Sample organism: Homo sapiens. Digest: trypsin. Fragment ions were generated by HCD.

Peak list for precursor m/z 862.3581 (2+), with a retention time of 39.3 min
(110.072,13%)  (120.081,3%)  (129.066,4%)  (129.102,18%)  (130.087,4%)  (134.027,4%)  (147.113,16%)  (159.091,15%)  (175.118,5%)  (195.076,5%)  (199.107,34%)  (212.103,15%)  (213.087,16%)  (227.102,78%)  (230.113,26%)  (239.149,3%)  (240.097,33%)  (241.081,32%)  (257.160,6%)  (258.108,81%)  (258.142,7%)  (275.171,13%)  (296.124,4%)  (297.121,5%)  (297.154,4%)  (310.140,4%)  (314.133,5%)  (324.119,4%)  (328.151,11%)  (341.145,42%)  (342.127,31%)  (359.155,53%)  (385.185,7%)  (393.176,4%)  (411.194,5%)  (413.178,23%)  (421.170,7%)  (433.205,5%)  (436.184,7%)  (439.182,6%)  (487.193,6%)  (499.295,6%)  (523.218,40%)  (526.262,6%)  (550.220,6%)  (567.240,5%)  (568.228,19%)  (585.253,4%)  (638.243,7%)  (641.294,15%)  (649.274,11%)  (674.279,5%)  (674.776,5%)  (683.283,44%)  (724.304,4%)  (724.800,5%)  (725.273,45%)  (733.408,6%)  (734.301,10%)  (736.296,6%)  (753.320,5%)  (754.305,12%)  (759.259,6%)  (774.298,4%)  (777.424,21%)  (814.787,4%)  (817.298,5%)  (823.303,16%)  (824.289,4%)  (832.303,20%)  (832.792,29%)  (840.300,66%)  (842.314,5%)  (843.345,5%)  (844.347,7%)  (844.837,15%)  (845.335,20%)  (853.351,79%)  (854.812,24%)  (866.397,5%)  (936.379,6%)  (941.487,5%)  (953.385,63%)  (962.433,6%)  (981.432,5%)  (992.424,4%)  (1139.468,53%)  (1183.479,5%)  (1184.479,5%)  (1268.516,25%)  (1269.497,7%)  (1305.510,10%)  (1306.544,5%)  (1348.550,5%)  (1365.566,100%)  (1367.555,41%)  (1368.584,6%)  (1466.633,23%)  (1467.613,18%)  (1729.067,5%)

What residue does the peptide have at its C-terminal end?
That is lysine (K).

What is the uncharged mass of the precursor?
Mass (neutral) 1722.702 Da, computed as (m/z − 1.00728) × 2.

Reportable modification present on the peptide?
Yes. Modification list: carbamidomethylation on C12 and deamidation on Q13.

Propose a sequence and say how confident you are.
QETPEWLDSDSC[+57.0215]Q[+0.9840]K
Reliability: 0.99

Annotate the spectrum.
y1 at 147.11, y3 at 436.18, y4 at 523.22, y5 at 638.24, y6 at 725.27, y7 at 840.30, y8 at 953.39, y9 at 1139.47, y10 at 1268.52, y11 at 1365.57, y11^2 at 683.28, b2 at 258.11, b3 at 359.16, b5 at 585.25, y1-H2O at 129.10, y1-NH3 at 130.09, y2-H2O at 258.14, y11-NH3 at 1348.55, y11-H2O^2 at 674.28, y11-NH3^2 at 674.78, y12-H2O^2 at 724.80, b2-H2O at 240.10, b2-NH3 at 241.08, b3-H2O at 341.15, b3-NH3 at 342.13, b4-NH3 at 439.18, b5-H2O at 567.24, b5-NH3 at 568.23, b6-H2O at 753.32, b6-NH3 at 754.31, b7-H2O at 866.40, b8-H2O at 981.43, b10-H2O at 1183.48, b10-NH3 at 1184.48, a2 at 230.11, prec-H2O^2 at 853.35, TP internal at 199.11, PE internal at 227.10, ETP-H2O internal at 310.14, ETP internal at 328.15, PEW internal at 413.18, PEWL internal at 526.26, PEWLD internal at 641.29, imm. W at 159.09

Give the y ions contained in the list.
y1, y3, y4, y5, y6, y7, y8, y9, y10 and y11.

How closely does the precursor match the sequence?
The theoretical value, m/z 862.3594, yields a relative error of -1.5 ppm.

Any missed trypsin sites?
Missed cleavages: none.

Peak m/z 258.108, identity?
It is b2 at m/z 258.108: the first 2 residues (QE), charge 1+.